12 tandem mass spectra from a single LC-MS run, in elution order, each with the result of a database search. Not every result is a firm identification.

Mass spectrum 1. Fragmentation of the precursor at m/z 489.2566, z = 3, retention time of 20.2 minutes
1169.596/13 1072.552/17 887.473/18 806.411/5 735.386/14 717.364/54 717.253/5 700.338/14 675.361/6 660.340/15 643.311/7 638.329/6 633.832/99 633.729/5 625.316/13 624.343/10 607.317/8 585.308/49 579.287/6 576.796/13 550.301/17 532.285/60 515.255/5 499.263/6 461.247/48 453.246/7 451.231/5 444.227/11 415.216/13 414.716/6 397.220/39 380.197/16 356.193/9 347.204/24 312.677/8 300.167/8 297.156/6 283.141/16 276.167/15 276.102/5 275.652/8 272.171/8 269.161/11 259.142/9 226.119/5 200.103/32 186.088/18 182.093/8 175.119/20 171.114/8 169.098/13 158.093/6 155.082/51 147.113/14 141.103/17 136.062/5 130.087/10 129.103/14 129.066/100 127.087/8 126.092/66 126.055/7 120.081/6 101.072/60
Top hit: GAAPPGQK(+42.01)GQANATR
Chance of being right: 90%
PTMs: acetylation on K8; Organism: Homo sapiens; Precursor neutral mass: 1464.748 Da; Order not shown by the fragments: G1-A2
Annotation:
- b2, 129.066
- y12++, 633.832
- imm(K(ac)-NH3), 126.092
- y5, 532.285
- a2, 101.072
- y7, 717.364
- int(PG), 155.082
- y11++, 585.308
- y4, 461.247
- b3, 200.103
- y3, 347.204
- y1, 175.119
- int(GQ), 186.088
- y8, 887.473
- int(PPGQK(+42.01)), 550.301
- y10, 1072.552
- int(AP-CO), 141.103
- int(PPGQ), 380.197
- int(PGQ), 283.141
- y2, 276.167
- y6, 660.340
- y7-NH3, 700.338
- y11, 1169.596
- int(AP), 169.098
- y11-NH3++, 576.796
- y12-NH3++, 625.316
- a4, 269.161
- int(GQK(+42.01)), 356.193
- y2-NH3, 259.142
- int(PG-CO), 127.087
- int(PPGQK(+42.01)G), 607.317
- b3-H2O, 182.093
- y6-NH3, 643.311
- int(PGQK(+42.01)), 453.246
- b4, 297.156
- b7, 579.287
- y1-NH3, 158.093
- y9-H2O++, 499.263
- int(PGQK(+42.01)GQ), 638.329
- b6, 451.231
- y5-NH3, 515.255
- b9, 806.411

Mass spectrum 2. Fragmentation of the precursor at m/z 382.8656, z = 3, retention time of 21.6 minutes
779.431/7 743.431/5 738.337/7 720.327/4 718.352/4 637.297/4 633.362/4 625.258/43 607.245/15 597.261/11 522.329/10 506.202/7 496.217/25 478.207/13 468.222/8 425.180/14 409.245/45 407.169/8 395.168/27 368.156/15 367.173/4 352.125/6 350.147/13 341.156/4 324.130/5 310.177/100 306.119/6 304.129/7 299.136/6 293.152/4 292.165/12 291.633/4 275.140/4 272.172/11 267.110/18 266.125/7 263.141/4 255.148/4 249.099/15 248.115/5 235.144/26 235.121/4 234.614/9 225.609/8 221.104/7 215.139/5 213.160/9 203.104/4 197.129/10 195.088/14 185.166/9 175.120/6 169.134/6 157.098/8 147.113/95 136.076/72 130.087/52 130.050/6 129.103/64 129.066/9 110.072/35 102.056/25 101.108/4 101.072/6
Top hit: not identified
Precursor neutral mass: 1145.575 Da

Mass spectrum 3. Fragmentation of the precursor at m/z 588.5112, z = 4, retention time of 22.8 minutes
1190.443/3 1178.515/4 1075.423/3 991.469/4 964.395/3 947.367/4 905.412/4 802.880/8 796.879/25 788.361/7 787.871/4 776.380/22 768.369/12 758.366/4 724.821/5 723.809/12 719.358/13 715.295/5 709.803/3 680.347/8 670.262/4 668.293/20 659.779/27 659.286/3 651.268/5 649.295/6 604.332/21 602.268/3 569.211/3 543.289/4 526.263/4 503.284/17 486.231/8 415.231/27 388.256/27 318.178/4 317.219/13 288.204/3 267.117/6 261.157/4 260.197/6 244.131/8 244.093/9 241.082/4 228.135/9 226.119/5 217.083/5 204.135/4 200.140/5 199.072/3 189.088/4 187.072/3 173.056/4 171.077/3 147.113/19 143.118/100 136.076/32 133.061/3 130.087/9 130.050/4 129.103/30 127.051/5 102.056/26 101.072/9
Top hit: KDQGGYTM(+57.02)HQDQEGDTDAGLK
Chance of being right: 35%
Also possible: KDQGGYTMH(+57.02)QDQEGDTDAGLK (30%)
Precursor neutral mass: 2350.016 Da
Annotation, assuming the first:
- imm(Y), 136.076
- y1-H2O, 129.103
- b11++, 659.779
- y4, 388.256
- imm(E), 102.056
- y8, 776.380
- y6, 604.332
- y1, 147.113
- y5, 503.284
- y3, 317.219
- y7, 719.358
- b12++, 723.809
- y1-NH3, 130.087
- imm(Q), 101.072
- int(DAG), 244.093
- b5, 486.231
- b2, 244.131
- y2, 260.197
- b6, 649.295
- b2-H2O, 226.119
- b12-NH3++, 715.295
- b11-NH3++, 651.268
- y8-H2O, 758.366
- b10++, 602.268
- int(M(+57.02)HQD), 569.211

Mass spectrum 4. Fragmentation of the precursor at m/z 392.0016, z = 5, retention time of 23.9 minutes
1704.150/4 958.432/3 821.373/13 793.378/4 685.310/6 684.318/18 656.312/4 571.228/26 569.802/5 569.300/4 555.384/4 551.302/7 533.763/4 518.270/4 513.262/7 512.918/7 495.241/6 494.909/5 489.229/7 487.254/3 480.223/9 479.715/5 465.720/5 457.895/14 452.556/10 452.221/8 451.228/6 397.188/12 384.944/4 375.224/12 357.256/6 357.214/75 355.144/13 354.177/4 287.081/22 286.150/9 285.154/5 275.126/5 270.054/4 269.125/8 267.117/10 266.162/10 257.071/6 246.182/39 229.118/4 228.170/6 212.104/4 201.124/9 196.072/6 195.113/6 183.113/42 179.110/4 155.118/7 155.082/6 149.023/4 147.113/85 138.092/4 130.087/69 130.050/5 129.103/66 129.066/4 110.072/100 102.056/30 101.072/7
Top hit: C(+57.02)GS(-18.01)LGNIHHKPGGGQVEVK
Chance of being right: 85%
PTMs: carbamidomethylation on C1 and dehydration on S3; Organism: Homo sapiens; Precursor neutral mass: 1954.972 Da; Order not shown by the fragments: C1-S3, L4-N6, K10-G14
Annotation:
- imm(H), 110.072
- y1, 147.113
- y3-H2O, 357.214
- y1-NH3, 130.087
- y1-H2O, 129.103
- int(S(-18.01)L), 183.113
- y2, 246.182
- imm(E), 102.056
- b6, 571.228
- b3, 287.081
- b7, 684.318
- b8, 821.373
- y3, 375.224
- int(HK), 266.162
- b14+++ isotope, 452.556
- int(VE-CO), 201.124
- b14+++, 452.221
- int(PGGG), 269.125
- int(S(-18.01)L-CO), 155.118
- imm(Q), 101.072
- int(PG), 155.082
- y2-H2O, 228.170
- b15+++ isotope, 495.241
- b15+++, 494.909
- int(HH), 275.126
- int(LGN), 285.154
- b9++, 479.715
- y3-H2O++, 179.110
- int(PGG), 212.104
- int(S(-18.01)LGN), 354.177
- int(VE), 229.118
- a8, 793.378
- b9, 958.432

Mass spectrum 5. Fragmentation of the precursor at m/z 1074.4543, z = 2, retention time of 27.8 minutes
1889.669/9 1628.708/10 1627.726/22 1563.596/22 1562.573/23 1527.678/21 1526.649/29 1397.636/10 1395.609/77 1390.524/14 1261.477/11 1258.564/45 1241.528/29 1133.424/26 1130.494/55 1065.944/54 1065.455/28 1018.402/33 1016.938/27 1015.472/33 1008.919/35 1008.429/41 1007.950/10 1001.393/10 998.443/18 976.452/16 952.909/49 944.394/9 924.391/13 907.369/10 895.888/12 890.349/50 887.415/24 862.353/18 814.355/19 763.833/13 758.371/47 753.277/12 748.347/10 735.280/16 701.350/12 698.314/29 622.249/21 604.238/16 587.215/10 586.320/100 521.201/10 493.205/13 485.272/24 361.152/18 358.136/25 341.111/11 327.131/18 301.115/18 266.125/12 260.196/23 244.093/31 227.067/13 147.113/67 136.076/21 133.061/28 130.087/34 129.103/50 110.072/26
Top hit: DQGGYTMHQDQEGDTD(-18.01)AGLK
Chance of being right: 80%
Precursor neutral mass: 2146.894 Da
Annotation:
- y6, 586.320
- y13, 1395.609
- y1, 147.113
- y11, 1130.494
- precursor-NH3++, 1065.944
- y1-H2O, 129.103
- b8, 890.349
- y18++, 952.909
- y8, 758.371
- y12, 1258.564
- y19-NH3++, 1008.429
- y1-NH3, 130.087
- b9, 1018.402
- y10, 1015.472
- b2, 244.093
- y13++, 698.314
- y12-NH3, 1241.528
- y14, 1526.649
- precursor-H2O++, 1065.455
- y19++, 1016.938
- imm(H), 110.072
- b10, 1133.424
- b4, 358.136
- y9, 887.415
- y5, 485.272
- y2, 260.196
- b14, 1562.573
- y15, 1627.726
- b6, 622.249
- imm(Y), 136.076
- y15++, 814.355
- b3, 301.115
- a8, 862.353
- y10-NH3, 998.443
- int(TD(-18.01)AG), 327.131
- b7-H2O, 735.280
- b6-H2O, 604.238
- b12, 1390.524
- b2-NH3, 227.067
- y14++, 763.833
- a5, 493.205
- y17++, 924.391
- y7, 701.350
- b7, 753.277
- y16++, 895.888
- int(HQ), 266.125
- b11, 1261.477
- b4-NH3, 341.111
- b19++, 1001.393
- y19-H2O++, 1007.950
- b5, 521.201
- y18-NH3++, 944.394

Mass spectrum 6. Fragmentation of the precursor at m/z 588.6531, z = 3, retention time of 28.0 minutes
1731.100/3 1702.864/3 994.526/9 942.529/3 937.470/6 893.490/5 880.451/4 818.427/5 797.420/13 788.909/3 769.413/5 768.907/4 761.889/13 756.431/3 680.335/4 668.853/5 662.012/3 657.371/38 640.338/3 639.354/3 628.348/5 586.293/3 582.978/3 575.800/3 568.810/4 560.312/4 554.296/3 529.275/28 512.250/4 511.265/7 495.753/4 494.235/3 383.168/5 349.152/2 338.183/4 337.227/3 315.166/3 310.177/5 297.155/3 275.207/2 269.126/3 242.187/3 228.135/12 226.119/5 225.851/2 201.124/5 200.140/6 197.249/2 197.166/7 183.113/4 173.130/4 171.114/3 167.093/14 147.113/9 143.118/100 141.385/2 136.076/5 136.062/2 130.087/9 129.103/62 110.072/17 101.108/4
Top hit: (+57.02)-IGSLDNITHVPGGGNKK
Chance of being right: 85%
PTMs: carbamidomethylation on the N-terminus; Organism: Homo sapiens; Precursor neutral mass: 1762.937 Da; Order not shown by the fragments: D5-I7, G12-N15
Annotation:
- a1, 143.118
- y1-H2O, 129.103
- y7, 657.371
- imm(H), 110.072
- y16++, 797.420
- b2, 228.135
- y1, 147.113
- y10, 994.526
- y1-NH3, 130.087
- int(PGGGNK), 511.265
- a2, 200.140
- y13++, 668.853
- y9, 893.490
- y15++ isotope, 769.413
- int(PGGGN), 383.168
- int(SL), 201.124
- y15++, 768.907
- b9-H2O++, 495.753
- imm(K), 101.108
- int(THV), 338.183
- int(SL-H2O), 183.113
- int(SL-CO), 173.130
- y6, 560.312
- y16-NH3++, 788.909
- b3, 315.166
- y8, 756.431
- b10++, 554.296
- y7-NH3, 640.338
- b3-H2O, 297.155
- int(PGGG), 269.126
- b1, 171.114
- precursor-NH3+++, 582.978
- y2, 275.207

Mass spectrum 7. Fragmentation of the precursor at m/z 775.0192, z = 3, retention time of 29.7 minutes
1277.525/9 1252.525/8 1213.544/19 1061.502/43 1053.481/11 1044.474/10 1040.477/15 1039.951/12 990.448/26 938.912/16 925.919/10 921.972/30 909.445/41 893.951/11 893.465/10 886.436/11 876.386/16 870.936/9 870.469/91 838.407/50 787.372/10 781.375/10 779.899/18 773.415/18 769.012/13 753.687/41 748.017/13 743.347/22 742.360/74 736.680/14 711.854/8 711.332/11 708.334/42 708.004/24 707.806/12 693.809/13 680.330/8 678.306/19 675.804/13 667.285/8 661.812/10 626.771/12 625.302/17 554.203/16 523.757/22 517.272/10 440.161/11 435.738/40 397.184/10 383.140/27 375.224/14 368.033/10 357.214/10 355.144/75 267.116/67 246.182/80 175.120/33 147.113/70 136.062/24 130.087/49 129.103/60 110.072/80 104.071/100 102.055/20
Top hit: PRQEFEVM(+15.99)EDHAGTYGLGDR
Chance of being right: 90%
PTMs: oxidation on M8; Organism: Homo sapiens; Precursor neutral mass: 2322.036 Da; Order not shown by the fragments: P1-E6, M8-D10, G16-D19
Annotation:
- imm(H), 110.072
- y8, 838.407
- y9, 909.445
- precursor-CH4SO+++, 753.687
- y1, 175.120
- y10++, 523.757
- imm(E), 102.055
- b10-CH4SO, 1213.544
- precursor-H2O+++, 769.012
- b11++, 707.806
- b7, 886.436
- b6, 787.372
- y5, 517.272
- y7, 781.375
- b10, 1277.525
- y6, 680.330

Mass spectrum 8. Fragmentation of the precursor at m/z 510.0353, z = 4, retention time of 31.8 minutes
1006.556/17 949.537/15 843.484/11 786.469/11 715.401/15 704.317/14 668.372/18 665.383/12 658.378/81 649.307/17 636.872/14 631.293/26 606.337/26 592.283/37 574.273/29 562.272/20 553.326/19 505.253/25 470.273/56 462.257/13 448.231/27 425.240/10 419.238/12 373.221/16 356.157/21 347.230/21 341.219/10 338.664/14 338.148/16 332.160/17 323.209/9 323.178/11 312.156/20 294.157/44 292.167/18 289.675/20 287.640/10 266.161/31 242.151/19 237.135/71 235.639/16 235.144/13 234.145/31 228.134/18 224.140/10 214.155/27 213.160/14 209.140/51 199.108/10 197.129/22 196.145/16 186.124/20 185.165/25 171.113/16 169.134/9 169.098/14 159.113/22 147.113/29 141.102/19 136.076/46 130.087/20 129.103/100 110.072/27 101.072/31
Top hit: no peptide assigned
Precursor neutral mass: 2036.112 Da

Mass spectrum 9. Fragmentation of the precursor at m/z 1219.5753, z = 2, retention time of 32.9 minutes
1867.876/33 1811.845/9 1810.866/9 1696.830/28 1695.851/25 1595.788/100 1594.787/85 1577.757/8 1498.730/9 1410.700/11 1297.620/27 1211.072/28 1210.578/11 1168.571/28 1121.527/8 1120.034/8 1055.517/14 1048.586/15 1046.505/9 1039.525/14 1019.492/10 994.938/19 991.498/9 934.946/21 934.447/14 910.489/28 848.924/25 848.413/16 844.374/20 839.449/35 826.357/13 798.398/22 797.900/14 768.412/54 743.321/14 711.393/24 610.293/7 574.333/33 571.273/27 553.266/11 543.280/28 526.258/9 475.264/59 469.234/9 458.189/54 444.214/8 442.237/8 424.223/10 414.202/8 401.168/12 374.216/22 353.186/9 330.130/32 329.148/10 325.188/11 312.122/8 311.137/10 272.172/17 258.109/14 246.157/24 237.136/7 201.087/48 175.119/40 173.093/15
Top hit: not identified
Precursor neutral mass: 2437.136 Da

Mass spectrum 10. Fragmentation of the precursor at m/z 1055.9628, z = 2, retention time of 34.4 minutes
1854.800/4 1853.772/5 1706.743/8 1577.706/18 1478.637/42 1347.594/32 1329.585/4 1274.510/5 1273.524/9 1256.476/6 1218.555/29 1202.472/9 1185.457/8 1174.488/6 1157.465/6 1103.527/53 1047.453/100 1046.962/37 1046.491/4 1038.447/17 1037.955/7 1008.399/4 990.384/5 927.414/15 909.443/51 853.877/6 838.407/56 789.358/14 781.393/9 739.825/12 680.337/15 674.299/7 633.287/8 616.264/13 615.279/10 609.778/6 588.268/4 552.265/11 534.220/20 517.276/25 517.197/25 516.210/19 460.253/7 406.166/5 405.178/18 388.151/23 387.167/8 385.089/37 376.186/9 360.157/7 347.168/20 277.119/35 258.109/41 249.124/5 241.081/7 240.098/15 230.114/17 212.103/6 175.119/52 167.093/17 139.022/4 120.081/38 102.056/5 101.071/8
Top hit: QEFEVMEDH(+57.02)AGTYGLGDR
Chance of being right: 90%
PTMs: carbamidomethylation on H9; Organism: Homo sapiens; Precursor neutral mass: 2109.911 Da; Order not shown by the fragments: Q1-E2, G16-D17
Annotation:
- precursor-NH3++, 1047.453
- y8, 838.407
- y10, 1103.527
- y1, 175.119
- y9, 909.443
- y13, 1478.637
- b2, 258.109
- imm(F), 120.081
- precursor-H2O++, 1046.962
- int(EF), 277.119
- y12, 1347.594
- y11, 1218.555
- b4-NH3, 517.197
- y5, 517.276
- b3-NH3, 388.151
- y3, 347.168
- b4, 534.220
- b4-H2O, 516.210
- b3, 405.178
- y14, 1577.706
- a2, 230.114
- y16++, 927.414
- y6, 680.337
- b2-H2O, 240.098
- y14++, 789.358
- b5-NH3, 616.264
- y13++, 739.825
- y10++, 552.265
- b5-H2O, 615.279
- b10, 1273.524
- b9, 1202.472
- y7, 781.393
- int(FEV), 376.186
- y15, 1706.743
- b9-NH3, 1185.457
- b5, 633.287
- b3-H2O, 387.167
- a1, 101.071
- y4, 460.253
- b2-NH3, 241.081
- int(EVM), 360.157
- y12++, 674.299
- y11++, 609.778
- a9, 1174.488
- y15++, 853.877
- b8-H2O, 990.384
- int(EF-CO), 249.124
- imm(E), 102.056
- b8, 1008.399
- y12-H2O, 1329.585

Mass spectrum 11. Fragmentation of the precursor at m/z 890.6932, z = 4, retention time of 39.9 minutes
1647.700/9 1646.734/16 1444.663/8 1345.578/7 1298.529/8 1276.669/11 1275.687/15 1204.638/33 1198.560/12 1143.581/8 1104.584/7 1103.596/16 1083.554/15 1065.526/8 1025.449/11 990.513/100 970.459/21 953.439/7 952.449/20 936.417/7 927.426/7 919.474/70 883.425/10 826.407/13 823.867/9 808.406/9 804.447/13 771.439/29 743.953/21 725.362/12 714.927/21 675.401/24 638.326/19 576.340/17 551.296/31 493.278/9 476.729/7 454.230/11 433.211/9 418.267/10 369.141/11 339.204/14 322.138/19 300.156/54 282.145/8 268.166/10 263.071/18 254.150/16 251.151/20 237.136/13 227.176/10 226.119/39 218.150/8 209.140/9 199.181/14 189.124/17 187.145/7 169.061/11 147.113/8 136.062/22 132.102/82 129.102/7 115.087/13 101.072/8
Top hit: HLSNVSSTGSIDM(+15.99)VDSPQLATLADEVSASLAKQ(+0.98)GL via the M+1 peak
Chance of being right: 90%
PTMs: oxidation on M13 and deamidation on Q33; Organism: Homo sapiens; Precursor neutral mass: 3558.744 Da (M+1 peak); Order not shown by the fragments: H1-L2, S3-V5, M13-V14, D15-S16, P17-Q18, L19-D24, E25-Q33
Annotation:
- y1, 132.102
- y3-H2O, 300.156
- b5, 551.296
- b10, 970.459
- b10-H2O, 952.449
- b2, 251.151
- b6, 638.326
- y2, 189.124
- b16, 1646.734
- y11, 1103.596
- b11, 1083.554
- int(PQL), 339.204
- b8, 826.407
- b7, 725.362
- b12, 1198.560
- b9, 883.425
- b9-H2O++, 433.211
- b8-H2O, 808.406
- b16++, 823.867
- b14, 1444.663
- b11-H2O, 1065.526
- imm(Q), 101.072
- b18-H2O++, 927.426
- b10-NH3, 953.439
- b10-H2O++, 476.729
- b18++, 936.417

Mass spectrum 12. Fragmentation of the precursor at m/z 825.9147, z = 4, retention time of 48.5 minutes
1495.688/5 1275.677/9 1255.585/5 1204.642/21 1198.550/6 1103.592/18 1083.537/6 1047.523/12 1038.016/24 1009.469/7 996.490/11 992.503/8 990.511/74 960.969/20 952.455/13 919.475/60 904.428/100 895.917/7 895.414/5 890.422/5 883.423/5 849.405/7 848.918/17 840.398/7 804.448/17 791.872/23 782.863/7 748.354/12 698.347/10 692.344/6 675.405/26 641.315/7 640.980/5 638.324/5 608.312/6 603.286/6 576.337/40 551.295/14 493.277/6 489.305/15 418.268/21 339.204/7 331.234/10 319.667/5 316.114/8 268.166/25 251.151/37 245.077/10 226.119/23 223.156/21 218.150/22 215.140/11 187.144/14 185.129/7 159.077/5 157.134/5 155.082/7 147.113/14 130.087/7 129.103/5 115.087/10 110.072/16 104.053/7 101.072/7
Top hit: no peptide assigned
Precursor neutral mass: 3299.630 Da

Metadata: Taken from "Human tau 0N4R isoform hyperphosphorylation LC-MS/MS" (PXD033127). The sample was obtained from Homo sapiens. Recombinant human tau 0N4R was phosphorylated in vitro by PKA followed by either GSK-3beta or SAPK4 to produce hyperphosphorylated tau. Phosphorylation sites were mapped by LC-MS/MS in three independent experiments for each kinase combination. The sample: material: recombinant tau 0N4R protein; genotype: wild type tau; treatment: PKA then GSK-3beta phosphorylation. Protein cleavage by trypsin. Instrument for these spectra: Q Exactive.